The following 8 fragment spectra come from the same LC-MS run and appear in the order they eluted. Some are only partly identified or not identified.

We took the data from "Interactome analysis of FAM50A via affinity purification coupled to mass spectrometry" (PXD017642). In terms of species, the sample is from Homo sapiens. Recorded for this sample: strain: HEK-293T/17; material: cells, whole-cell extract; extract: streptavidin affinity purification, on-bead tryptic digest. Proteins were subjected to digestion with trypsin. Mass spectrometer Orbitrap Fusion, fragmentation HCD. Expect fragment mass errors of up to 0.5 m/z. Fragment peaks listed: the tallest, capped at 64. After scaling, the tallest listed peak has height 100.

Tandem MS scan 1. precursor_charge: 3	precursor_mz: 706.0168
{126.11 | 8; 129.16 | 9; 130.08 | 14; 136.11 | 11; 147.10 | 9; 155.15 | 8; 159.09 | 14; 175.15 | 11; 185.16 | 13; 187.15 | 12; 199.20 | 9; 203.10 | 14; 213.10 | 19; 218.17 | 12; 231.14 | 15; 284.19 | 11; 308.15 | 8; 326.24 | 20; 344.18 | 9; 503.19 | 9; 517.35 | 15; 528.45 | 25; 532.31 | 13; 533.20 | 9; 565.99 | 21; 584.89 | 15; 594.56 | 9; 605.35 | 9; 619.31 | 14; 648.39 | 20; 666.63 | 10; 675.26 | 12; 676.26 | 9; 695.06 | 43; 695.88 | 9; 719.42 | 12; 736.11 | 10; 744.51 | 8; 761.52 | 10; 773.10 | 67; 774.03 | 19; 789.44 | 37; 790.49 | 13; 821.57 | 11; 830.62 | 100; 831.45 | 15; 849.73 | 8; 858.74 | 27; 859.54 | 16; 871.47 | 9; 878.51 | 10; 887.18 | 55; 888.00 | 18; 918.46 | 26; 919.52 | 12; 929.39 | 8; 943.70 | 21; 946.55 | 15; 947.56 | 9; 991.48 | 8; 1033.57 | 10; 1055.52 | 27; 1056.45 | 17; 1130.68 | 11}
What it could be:
1. ETLLN[Deamidated]GVGYLHEGLSPMER 0.90
Assignments: y15++ (830.62) | y14++ (773.10) | y16++ (887.18) | y12++ (695.06) | y7 (789.44) | y9 (1055.52) | y8 (918.46) | y9++ (528.45) | y17++ (943.70) | b3-H2O (326.24) | b2-H2O (213.10) | y9 isotope (1056.45) | b2 (231.14) | y10++ (584.89) | y5 (619.31) | a2 (203.10) | y7 isotope (790.49) | y4 (532.31) | y8 isotope (919.52) | y3++ (218.17) | immonium Y (136.11) | y1 (175.15) | y15-H2O++ (821.57) | y11++ (666.63) | b3 (344.18) | y13++ (744.51)

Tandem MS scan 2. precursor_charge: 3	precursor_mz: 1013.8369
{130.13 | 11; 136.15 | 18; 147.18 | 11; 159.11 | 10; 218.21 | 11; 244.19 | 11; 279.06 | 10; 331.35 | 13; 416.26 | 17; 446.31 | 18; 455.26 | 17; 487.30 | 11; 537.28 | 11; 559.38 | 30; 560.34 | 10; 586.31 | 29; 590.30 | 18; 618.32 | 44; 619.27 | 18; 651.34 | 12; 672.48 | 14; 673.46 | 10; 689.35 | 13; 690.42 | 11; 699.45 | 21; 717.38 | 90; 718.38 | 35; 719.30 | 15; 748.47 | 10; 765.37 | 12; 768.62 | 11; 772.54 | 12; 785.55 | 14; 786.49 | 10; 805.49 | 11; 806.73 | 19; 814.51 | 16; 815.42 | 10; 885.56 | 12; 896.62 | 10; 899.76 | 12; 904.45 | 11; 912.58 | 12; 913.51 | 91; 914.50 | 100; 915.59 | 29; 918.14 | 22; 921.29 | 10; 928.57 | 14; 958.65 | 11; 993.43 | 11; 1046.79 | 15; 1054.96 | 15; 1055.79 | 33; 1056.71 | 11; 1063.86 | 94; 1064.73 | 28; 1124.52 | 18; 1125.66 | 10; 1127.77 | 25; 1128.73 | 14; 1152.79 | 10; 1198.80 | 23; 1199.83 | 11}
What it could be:
1. MADHYVPVPGGPNNN[Deamidated]NYANVELILDIAK 0.25
2. MADHYVPVPGGPNN[Deamidated]NNYANVELILDIAK 0.20
3. MADHYVPVPGGPNNNN[Deamidated]YANVELILDIAK 0.20
4. MADHYVPVPGGPN[Deamidated]NNNYANVELILDIAK 0.15
Positional isomers that this scan does not fully resolve.
Assignments (best match): y8 (914.50) | b20++ or y20++ (1063.86) | b8 (913.51) | b6 (717.38) | b5 (618.32) | b6 isotope (718.38) | y5 (559.38) | y8 isotope (915.59) | y10 (1127.77) | y11 (1198.80) | b6-H2O (699.45) | y4 (446.31) | b5 isotope (619.27) | a5 (590.30) | b11 (1124.52) | immonium Y (136.15) | b4 (455.26) | b7 (814.51) | y7 (785.55) | y6 (672.48) | y10 isotope (1128.73) | a6 (689.35) | y3 (331.35) | b17-H2O++ (912.58) | y11 isotope (1199.83) | y1 (147.18) | y17++ (958.65) | y2 (218.21) | y1-NH3 (130.13) | y8-H2O (896.62) | b11 isotope (1125.66) | b7 isotope (815.42) | y5 isotope (560.34)

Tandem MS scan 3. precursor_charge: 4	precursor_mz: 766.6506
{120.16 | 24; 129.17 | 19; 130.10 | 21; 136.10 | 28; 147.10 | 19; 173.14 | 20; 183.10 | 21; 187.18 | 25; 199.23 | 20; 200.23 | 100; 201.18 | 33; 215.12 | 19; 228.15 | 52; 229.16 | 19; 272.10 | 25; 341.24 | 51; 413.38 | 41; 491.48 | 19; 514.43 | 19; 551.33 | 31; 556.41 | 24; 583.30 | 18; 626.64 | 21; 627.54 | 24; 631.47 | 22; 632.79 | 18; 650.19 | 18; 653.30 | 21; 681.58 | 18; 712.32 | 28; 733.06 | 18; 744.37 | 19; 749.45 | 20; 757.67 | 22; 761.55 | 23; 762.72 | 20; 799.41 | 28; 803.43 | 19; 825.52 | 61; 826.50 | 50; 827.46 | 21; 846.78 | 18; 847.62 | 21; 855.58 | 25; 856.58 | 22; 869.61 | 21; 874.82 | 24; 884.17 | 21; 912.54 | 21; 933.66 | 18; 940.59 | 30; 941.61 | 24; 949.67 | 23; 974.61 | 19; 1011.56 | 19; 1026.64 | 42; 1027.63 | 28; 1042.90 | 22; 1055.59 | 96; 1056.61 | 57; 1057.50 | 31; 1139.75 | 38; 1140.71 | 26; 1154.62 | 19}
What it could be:
1. NIILEEGKEILVGDVGQTVDDPYATFVK selected as M+1 0.55
2. NIILEEGKEILVGDVGQ[Deamidated]TVDDPYATFVK 0.20
Assignments (best match): a2 (200.23) | y9 (1055.59) | y7 (825.52) | y9 isotope (1056.61) | b2 or y2-H2O (228.15) | b3 (341.24) | b9 (1026.64) | y7++ (413.38) | b10 (1139.75) | y8 (940.59) | b9 isotope (1027.63) | immonium Y (136.10) | b10 isotope (1140.71) | immonium F (120.16) | a8 (869.61) | y16-H2O++ (847.62) | y1 (147.10) | y1-H2O (129.17) | y10 (1154.62) | b5 (583.30)

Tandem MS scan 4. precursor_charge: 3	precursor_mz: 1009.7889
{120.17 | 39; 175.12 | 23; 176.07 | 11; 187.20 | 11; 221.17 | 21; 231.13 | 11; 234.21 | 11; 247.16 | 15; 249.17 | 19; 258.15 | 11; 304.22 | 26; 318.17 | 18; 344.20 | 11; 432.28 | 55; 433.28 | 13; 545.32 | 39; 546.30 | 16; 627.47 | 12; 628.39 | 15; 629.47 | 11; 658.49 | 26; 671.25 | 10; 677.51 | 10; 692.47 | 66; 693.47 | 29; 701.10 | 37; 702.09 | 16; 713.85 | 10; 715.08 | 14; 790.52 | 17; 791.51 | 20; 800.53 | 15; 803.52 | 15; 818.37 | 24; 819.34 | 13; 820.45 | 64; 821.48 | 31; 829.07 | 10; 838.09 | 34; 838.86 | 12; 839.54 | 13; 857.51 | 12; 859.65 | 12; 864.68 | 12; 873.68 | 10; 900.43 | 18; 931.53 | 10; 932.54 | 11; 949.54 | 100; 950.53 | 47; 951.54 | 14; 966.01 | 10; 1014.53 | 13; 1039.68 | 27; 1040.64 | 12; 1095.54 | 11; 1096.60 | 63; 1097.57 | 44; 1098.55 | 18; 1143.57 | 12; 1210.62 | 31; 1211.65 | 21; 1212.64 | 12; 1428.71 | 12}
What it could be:
1. FTLDCTHPVEDGIMDAANFEQFLQER selected as M+1 0.40
2. FTLDCTHPVEDGIMDAAN[+0.9840]FEQFLQER 0.30
Either deamidation, or the instrument picked a heavier isotope.
Assignments (best match): y7 (949.54) | y5 (692.47) | y6 (820.45) | y8 (1096.60) | y3 (432.28) | y7 isotope (950.53) | y8 isotope (1097.57) | immonium F (120.17) | y4 (545.32) | b15++ (838.09) | y6 isotope (821.48) | y9 (1210.62) | y5 isotope (693.47) | b19++ (1039.68) | y2 (304.22) | b12++ (658.49) | b7 (818.37) | y1 (175.12) | a2 (221.17) | y9 isotope (1211.65) | b2 (249.17) | y4 isotope (546.30) | y6-NH3 (803.52) | b13++ (715.08) | y3 isotope (433.28) | b7 isotope (819.34) | b9 (1014.53) | b10 (1143.57) | b13 (1428.71) | b2-H2O (231.13) | b3-H2O (344.20) | y7-NH3 (932.54) | b16++ (873.68) | b18++ (966.01) | y7-H2O (931.53) | b15-H2O++ (829.07)

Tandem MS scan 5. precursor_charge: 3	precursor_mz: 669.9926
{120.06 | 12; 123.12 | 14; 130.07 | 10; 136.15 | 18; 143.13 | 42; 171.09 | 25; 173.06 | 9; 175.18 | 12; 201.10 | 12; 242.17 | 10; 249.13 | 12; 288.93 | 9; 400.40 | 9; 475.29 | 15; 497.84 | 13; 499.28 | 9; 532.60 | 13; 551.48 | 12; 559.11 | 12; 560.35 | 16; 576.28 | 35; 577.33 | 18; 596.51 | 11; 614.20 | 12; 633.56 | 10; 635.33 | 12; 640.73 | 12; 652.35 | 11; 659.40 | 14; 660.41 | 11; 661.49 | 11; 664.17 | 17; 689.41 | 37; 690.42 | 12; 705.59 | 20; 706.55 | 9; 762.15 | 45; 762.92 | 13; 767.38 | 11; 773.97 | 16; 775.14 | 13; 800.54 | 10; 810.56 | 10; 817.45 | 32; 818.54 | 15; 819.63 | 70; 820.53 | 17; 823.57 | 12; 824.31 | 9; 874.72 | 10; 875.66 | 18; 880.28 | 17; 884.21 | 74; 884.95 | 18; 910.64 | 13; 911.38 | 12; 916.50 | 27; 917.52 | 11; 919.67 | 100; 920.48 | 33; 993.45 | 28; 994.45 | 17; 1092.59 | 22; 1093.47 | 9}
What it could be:
1. GLAEDIENEVVQITWNR plus a sodium ion in place of a proton (+21.982 Da), site not determined 0.90
Assignments: y15++ (919.67) | y14++ (884.21) | y13++ (819.63) | y12++ (762.15) | a2 (143.13) | y5 (689.41) | y4 (576.28) | y6 (817.45) | b9 (993.45) | y7 (916.50) | b2 (171.09) | b10 (1092.59) | y11++ (705.59) | y4 isotope (577.33) | b9 isotope (994.45) | p-H2O+++ (664.17) | y3 (475.29) | y6 isotope (818.54) | y1 (175.18) | y5 isotope (690.42) | b14++ (767.38) | b11++ (596.51) | b3 (242.17) | b10 isotope (1093.47)

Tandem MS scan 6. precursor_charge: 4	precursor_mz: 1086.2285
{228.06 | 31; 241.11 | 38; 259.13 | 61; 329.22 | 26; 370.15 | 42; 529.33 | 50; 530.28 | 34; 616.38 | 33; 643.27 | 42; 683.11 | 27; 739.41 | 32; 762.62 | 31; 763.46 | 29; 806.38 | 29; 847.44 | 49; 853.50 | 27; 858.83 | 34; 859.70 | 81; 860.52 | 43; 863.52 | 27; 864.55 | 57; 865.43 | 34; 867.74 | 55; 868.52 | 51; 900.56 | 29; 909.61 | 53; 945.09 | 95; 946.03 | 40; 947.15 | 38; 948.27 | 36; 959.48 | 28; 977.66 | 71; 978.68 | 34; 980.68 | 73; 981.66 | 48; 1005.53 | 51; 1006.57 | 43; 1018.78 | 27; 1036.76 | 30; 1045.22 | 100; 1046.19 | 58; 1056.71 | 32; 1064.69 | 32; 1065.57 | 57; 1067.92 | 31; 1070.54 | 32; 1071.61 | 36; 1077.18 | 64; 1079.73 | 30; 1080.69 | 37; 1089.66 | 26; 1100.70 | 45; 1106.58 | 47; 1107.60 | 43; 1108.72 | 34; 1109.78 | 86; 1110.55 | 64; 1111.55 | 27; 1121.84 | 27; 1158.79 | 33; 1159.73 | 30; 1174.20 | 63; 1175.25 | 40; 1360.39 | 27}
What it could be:
1. KISSLSFTLEEEEEGGEEEEEAAMYEEEMEREEITTK selected as M+1 0.90
Assignments: y15++ (945.09) | y18++ (1109.78) | b9 (977.66) | y19++ (1174.20) | b8 (864.55) | y14++ (909.61) | y8 (1005.53) | b5 (529.33) | b10 (1106.58) | b9 isotope (978.68) | b8 isotope (865.43) | b6 (616.38) | b9-H2O (959.48) | y23++ (1360.39) | b12++ (683.11) | b3 (329.22) | b10-NH3 (1089.66)

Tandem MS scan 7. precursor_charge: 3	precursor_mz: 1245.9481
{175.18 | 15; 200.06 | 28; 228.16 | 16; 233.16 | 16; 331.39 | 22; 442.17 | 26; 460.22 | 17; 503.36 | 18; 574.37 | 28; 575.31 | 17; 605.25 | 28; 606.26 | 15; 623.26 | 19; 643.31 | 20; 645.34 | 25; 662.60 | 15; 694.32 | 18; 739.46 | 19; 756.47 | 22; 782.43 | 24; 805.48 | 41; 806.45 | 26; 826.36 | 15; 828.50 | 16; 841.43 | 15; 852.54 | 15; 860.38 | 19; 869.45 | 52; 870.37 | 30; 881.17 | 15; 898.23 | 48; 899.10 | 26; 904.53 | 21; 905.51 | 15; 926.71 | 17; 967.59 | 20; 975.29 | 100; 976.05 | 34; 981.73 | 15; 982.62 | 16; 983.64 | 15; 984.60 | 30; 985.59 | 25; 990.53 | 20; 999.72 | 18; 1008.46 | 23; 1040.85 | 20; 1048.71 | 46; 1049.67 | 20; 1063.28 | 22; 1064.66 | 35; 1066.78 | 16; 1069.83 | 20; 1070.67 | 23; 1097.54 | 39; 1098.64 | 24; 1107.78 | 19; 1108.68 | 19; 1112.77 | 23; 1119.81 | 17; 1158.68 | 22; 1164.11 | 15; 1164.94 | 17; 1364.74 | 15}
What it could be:
1. EMAQYASNITSVLCQFPSQQIANILDSHAATLNR selected as M+1 0.85
Assignments: y18++ (975.29) | y8 (869.45) | y19++ (1048.71) | y10 (1097.54) | y9 (984.60) | y8 isotope (870.37) | b5-H2O (605.25) | y5 (574.37) | b4-H2O (442.17) | y6 (645.34) | y7 (782.43) | y10 isotope (1098.64) | b9 (1008.46) | y20++ (1112.77) | b9-H2O (990.53) | b5 (623.26) | y4 (503.36) | b6 (694.32) | b4 (460.22) | y17++ (926.71) | a2 (233.16) | y1 (175.18) | y21++ (1164.11)

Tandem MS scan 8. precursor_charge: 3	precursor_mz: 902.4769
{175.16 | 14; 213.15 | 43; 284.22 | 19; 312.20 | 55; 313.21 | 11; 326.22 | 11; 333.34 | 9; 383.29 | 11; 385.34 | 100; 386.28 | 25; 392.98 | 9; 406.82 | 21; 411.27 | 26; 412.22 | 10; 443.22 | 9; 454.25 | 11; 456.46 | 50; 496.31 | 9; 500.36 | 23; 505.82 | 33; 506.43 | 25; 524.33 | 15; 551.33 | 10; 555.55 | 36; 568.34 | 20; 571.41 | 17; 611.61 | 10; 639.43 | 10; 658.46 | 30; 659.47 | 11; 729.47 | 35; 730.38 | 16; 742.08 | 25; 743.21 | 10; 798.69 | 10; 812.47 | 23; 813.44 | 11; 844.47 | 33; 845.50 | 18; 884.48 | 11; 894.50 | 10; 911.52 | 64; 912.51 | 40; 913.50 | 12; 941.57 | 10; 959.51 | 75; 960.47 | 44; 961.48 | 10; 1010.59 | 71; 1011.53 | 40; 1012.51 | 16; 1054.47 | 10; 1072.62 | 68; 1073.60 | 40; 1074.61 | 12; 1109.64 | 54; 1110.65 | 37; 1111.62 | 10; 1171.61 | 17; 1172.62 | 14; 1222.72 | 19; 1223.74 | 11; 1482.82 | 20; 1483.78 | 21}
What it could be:
1. PAIGDNPFVVVLPDVVIDDASADPLR selected as M+1 0.90
Assignments: y3 (385.34) | y9 (959.51) | b10 (1010.59) | y10 (1072.62) | b9 (911.52) | b11 (1109.64) | b9++ (456.46) | y9 isotope (960.47) | y10 isotope (1073.60) | b9 isotope (912.51) | b10 isotope (1011.53) | b11 isotope (1110.65) | b11++ (555.55) | y7 (729.47) | y8 (844.47) | b10++ (505.82) | y6 (658.46) | y3 isotope (386.28) | y14++ (742.08) | b8 (812.47) | y4 (500.36) | b8++ (406.82) | y14 isotope (1483.78) | y14 (1482.82) | b6 (568.34) | b12 (1222.72) | y8 isotope (845.50) | y5 (571.41) | y11 (1171.61) | y7 isotope (730.38) | y1 (175.16) | y11 isotope (1172.62) | b12 isotope (1223.74) | y6 isotope (659.47) | b5 (454.25) | b8 isotope (813.44) | y15++ (798.69) | b9-NH3 (894.50) | y9-H2O (941.57) | b6-NH3 (551.33) | b7++ (333.34)